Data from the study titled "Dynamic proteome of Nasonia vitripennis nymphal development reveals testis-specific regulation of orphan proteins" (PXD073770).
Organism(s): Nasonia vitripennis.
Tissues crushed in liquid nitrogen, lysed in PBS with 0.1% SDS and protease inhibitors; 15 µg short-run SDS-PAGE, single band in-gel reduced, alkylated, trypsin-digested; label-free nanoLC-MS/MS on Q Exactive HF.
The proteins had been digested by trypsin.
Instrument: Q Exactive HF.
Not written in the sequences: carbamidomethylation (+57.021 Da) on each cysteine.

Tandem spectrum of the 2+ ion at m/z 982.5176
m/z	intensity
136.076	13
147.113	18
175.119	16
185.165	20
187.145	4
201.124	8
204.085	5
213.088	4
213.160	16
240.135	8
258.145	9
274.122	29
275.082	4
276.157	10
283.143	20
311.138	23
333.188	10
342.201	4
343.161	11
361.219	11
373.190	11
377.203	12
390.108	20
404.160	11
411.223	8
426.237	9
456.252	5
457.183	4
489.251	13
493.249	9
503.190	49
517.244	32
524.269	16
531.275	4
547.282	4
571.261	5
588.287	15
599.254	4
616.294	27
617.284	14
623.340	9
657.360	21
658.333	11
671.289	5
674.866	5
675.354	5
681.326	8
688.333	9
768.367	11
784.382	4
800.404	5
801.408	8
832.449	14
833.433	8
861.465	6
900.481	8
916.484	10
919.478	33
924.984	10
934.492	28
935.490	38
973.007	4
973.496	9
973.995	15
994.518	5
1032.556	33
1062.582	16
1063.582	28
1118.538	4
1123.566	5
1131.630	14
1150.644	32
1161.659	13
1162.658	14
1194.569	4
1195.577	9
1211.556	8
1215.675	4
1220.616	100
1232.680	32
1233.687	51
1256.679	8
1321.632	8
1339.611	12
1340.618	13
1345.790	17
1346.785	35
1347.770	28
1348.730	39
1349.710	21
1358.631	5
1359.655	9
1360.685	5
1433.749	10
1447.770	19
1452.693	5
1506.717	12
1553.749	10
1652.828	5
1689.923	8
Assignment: SGVCLVKPEYIIEDSVR
Estimated confidence: 90%
Other contenders: LVESTSNTVISGGLDTLEK via the M+1 peak (confidence 5%)
The evidence is split between these peptides.
Molecular formula: C86H142N22O28S
Calculated mass: 1963.0085 Da
Matched intensity: 21%
Bonds covered: 8 of 16
Taxon: Nasonia vitripennis
Measured neutral mass: 1963.021 Da
Stretches of unproven order: S1-C4, Y10-D14, S15-V16
Assignments under the best match: 136.076 -> imm. Y, 175.119 -> y1, 361.219 -> y3, 373.190 -> VCL internal, 404.160 -> b4, 489.251 -> y8-NH3++, 517.244 -> b5, 674.866 -> y11++, 973.496 -> precursor-H2O++, 973.995 -> precursor-NH3++, 994.518 -> y8, 1123.566 -> y9, 1220.616 -> y10, 1348.730 -> y11, 1447.770 -> y12
Looks chimeric with: ICNDIIAVKPDVVFTEK [z=2] - 147.113 -> y1, 274.122 -> b2, 276.157 -> y2, 377.203 -> y3, 503.190 -> b4, 524.269 -> y4, 623.340 -> y5, 934.492 -> y8, 1062.582 -> y9, 1161.659 -> y10